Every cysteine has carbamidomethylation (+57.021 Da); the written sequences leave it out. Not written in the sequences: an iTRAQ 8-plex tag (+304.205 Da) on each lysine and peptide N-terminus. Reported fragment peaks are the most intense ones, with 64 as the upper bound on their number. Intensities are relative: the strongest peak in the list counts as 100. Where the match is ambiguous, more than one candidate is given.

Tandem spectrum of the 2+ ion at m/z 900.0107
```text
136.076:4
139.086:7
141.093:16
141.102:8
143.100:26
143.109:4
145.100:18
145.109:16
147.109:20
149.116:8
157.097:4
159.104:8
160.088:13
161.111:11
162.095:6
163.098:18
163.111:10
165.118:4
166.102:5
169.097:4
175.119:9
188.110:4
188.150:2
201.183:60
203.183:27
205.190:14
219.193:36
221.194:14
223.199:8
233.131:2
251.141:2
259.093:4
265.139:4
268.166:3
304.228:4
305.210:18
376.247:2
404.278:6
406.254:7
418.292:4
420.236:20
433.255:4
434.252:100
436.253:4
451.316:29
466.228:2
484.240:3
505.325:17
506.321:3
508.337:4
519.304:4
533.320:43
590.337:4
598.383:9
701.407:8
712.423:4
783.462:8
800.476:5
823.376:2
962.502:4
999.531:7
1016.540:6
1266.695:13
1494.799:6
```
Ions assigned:
- y1 +K, 451.316
- y2 +F, 598.383
- y3 +N, 712.423
- y4 +A, 783.462
- y6 +TD, 999.531
- y9 +PAV, 1266.695
- b1 +E, 434.252
- b2 +V, 533.320
- b4 +PA, 701.407
- b5 +V, 800.476
- b7 +TD, 1016.540
- a1, 406.254
- a2, 505.325
- int(VPA), 268.166
- int(PAVTD), 484.240
- tag ion, 305.210
Candidate: EVPAVTDANFK (99%)
Theoretical neutral mass: 1798.0086 Da | Error: -1.0 ppm | Taxon: Microcystis aeruginosa | Precursor neutral mass: 1798.007 Da | Specificity: one end was not made by the enzyme | Residues the ladder does not order: P3-A4, T6-D7

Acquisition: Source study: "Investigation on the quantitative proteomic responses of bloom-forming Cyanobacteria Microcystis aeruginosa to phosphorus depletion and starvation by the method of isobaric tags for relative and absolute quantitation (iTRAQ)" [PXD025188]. Origin (species): Microcystis aeruginosa. Cells ground in liquid nitrogen, TCA/acetone precipitation, SDT lysis, FASP trypsin digestion, 8-plex iTRAQ labelling, pooled, SCX fractionation into 15 fractions, C18 nanoLC-MS/MS (60 min) on Q Exactive, positive mode, top-10 HCD. Conditions of this sample: strain: FACHB-905; material: cells; medium: BG-11 with varied phosphorus; time: 7 days; mixed conditions: phosphorus 5.4 mg/L (2 replicates), 0.054 mg/L (3 replicates), 0 mg/L (3 replicates); fraction: SCX fraction 5. The protease used was trypsin. Measured on Q Exactive HF (HCD).